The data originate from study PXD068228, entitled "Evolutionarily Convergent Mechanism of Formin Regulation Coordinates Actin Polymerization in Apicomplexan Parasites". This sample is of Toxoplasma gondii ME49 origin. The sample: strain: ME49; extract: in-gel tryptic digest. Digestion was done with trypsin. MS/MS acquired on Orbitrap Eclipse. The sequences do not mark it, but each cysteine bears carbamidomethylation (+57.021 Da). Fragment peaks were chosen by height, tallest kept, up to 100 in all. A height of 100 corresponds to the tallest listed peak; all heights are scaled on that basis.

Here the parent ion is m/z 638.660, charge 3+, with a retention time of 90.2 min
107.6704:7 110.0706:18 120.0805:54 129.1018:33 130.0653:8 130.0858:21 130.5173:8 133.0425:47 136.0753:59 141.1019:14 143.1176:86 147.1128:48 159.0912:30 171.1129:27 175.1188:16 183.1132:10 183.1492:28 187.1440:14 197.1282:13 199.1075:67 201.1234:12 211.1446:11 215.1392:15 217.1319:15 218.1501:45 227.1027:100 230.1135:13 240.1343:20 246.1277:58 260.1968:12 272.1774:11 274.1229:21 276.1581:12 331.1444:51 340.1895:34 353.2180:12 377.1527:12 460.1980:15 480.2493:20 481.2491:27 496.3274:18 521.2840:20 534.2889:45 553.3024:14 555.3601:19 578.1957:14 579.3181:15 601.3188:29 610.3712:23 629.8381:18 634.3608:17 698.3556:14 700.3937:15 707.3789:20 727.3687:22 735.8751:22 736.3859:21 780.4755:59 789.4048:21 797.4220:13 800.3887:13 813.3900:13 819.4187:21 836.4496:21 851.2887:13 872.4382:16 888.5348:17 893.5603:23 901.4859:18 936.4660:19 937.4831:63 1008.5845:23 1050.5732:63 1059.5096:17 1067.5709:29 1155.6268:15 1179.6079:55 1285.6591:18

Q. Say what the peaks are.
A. 110.0706 imm H | 129.1018 y1-H2O | 130.0858 y1-NH3 | 133.0425 imm C(cam) | 143.1176 a2 | 147.1128 y1 | 159.0912 imm W | 171.1129 b2 | 260.1968 y2 | 331.1444 b3 | 496.3274 y4 | 578.1957 internal WEM[Oxidation]D | 610.3712 y5 | 727.3687 y12-NH3(2+) | 735.8751 y12(2+) | 780.4755 y7 | 872.4382 y14(2+) | 893.5603 y8 | 1008.5845 y9 | 1155.6268 y10

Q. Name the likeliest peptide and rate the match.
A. GLCLWEM[Oxidation]DLGLNHVIK
Estimated probability: 0.99

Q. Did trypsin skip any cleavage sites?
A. None.

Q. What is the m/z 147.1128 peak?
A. The ion y1 gives the peak at m/z 147.1128; it corresponds to the last residue (K), charge 1+.

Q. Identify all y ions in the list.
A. y1, y2, y4, y5, y7, y8, y9, y10, y12 and y14.

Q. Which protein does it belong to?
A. Splicing factor 3b, subunit 3, putative (TGME49_230960, A0A125YIG4), residues 206 to 221.